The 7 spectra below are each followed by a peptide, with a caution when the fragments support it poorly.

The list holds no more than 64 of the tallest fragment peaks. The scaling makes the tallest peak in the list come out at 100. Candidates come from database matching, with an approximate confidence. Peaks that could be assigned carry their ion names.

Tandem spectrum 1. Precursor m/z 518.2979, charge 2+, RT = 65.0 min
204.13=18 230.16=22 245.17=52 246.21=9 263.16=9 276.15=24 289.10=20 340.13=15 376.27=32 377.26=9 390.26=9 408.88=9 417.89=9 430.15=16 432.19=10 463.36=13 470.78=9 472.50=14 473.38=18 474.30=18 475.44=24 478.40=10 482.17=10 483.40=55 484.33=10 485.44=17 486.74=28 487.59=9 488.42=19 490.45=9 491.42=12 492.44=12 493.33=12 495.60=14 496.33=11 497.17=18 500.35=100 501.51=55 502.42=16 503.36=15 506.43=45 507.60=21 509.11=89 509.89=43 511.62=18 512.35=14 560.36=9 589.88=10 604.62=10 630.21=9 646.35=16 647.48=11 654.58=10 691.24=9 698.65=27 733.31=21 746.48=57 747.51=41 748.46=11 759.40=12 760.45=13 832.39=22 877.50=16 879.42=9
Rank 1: no reliable match

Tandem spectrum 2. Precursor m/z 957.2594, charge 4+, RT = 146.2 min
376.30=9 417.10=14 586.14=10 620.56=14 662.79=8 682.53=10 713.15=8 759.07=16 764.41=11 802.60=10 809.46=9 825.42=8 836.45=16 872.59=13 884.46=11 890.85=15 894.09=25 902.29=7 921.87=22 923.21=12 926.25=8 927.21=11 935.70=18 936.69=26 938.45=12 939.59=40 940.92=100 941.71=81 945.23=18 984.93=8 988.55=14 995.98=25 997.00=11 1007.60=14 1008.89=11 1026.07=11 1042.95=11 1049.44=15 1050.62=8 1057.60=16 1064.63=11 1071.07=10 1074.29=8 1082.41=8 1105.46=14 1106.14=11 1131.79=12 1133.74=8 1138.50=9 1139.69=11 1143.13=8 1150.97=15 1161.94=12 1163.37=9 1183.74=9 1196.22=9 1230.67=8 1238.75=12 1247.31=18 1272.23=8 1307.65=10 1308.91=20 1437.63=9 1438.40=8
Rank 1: none found

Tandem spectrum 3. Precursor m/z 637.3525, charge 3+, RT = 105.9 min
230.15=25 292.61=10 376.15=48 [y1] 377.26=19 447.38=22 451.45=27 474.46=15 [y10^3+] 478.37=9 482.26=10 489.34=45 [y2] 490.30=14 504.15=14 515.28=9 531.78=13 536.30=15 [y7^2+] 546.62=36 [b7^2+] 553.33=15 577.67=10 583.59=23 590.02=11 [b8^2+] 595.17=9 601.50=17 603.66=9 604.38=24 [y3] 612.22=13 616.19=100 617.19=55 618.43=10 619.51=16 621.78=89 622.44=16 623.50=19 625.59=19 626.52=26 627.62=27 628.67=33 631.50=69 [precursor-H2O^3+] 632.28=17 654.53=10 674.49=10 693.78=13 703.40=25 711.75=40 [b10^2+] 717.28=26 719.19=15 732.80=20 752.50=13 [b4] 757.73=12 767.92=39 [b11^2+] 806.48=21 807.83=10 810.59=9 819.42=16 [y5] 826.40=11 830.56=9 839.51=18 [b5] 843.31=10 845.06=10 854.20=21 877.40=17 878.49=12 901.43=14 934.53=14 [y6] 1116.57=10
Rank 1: [TMT6plex]-IFYVSHDSQDLK[TMT6plex]
Conf.: 99%

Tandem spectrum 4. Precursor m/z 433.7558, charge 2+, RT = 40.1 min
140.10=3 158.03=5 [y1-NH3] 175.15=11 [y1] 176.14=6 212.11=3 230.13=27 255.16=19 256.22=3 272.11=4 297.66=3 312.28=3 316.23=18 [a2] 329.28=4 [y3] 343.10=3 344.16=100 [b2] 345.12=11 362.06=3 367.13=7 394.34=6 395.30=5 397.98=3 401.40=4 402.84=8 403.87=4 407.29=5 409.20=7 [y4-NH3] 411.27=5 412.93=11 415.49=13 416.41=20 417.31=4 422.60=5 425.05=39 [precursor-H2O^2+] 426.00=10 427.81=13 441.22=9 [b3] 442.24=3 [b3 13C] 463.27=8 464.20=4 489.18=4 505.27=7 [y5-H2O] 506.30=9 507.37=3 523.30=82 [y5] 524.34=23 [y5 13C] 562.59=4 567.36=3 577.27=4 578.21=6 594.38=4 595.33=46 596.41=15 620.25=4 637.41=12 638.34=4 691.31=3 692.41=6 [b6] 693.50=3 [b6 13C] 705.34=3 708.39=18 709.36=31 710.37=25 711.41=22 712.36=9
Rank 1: [TMT6plex]-GGPPPGR
Conf.: 30%

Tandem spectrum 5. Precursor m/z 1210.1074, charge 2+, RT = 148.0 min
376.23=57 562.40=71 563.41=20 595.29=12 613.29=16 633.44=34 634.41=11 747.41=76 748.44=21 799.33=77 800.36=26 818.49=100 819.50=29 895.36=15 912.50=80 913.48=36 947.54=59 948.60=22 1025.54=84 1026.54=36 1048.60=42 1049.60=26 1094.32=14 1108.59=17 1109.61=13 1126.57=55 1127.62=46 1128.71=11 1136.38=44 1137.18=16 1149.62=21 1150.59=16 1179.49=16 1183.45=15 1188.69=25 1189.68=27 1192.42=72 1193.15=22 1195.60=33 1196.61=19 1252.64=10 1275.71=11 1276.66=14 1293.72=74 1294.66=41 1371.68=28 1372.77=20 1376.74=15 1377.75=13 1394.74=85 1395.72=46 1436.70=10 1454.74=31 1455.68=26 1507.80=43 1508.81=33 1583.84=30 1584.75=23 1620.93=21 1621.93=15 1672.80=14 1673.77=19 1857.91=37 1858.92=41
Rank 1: no reliable match

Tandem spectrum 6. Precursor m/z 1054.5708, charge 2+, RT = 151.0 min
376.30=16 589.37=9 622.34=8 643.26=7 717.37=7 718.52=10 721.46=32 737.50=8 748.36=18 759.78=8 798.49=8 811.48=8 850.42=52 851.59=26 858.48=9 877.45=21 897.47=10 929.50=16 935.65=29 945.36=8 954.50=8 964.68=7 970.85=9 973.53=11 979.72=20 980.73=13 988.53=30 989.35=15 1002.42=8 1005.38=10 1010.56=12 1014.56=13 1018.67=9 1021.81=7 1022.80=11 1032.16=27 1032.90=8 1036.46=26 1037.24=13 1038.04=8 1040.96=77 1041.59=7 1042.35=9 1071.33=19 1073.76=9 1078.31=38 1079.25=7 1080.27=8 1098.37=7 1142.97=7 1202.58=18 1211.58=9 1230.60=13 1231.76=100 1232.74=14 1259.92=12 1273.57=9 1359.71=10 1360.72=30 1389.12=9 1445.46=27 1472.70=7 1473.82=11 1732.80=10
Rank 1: unassigned

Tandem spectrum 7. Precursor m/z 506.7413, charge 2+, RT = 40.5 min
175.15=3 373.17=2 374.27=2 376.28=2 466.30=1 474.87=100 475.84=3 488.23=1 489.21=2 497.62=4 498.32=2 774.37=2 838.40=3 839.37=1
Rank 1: unassigned

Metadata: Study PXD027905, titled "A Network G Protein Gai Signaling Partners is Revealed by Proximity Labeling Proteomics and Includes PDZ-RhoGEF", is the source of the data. The sample material stems from Homo sapiens. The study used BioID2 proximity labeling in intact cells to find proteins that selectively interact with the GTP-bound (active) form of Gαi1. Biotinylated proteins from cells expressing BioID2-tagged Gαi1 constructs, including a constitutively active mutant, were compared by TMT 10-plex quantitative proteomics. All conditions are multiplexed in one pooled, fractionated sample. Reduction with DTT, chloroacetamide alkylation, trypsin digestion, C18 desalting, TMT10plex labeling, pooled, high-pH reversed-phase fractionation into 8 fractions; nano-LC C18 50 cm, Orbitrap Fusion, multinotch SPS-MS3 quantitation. Proteins were subjected to digestion with trypsin. Instrument: Orbitrap Fusion, CID. Expect fragment mass errors of up to 0.5 m/z.